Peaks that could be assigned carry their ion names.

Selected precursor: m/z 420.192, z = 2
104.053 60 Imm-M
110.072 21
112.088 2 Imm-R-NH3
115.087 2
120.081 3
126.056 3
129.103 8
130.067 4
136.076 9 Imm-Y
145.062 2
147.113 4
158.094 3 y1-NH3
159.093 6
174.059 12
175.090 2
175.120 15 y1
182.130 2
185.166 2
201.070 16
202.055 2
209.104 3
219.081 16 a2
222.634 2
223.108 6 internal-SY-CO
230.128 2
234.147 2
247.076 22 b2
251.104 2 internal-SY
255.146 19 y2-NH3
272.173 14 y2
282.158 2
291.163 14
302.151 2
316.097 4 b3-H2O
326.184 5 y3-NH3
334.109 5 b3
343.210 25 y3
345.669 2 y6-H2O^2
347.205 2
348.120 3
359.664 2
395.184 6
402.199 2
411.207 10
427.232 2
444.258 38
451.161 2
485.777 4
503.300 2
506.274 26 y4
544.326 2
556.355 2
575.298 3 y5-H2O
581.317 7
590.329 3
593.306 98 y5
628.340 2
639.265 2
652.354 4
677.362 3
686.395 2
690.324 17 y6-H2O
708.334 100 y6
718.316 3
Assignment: MDSYAPR - high, 99%
Modified residues: none
Molecular formula: C35H54N10O12S
Bond coverage: 6 of 6
Protein's organism: Nitratidesulfovibrio vulgaris

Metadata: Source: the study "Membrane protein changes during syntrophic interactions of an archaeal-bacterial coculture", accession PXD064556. Organisms in this study: Nitratidesulfovibrio vulgaris str. Hildenborough and Methanococcus maripaludis S2. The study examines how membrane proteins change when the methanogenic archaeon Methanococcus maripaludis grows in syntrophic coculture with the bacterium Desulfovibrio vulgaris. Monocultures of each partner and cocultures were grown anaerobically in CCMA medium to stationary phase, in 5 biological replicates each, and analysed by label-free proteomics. Experimental condition: material: whole cells; medium: CCMA medium, anaerobic, 37 °C; time: stationary phase. Proteolytic enzyme: trypsin. Recorded with HCD fragmentation (instrument: Orbitrap Exploris 480).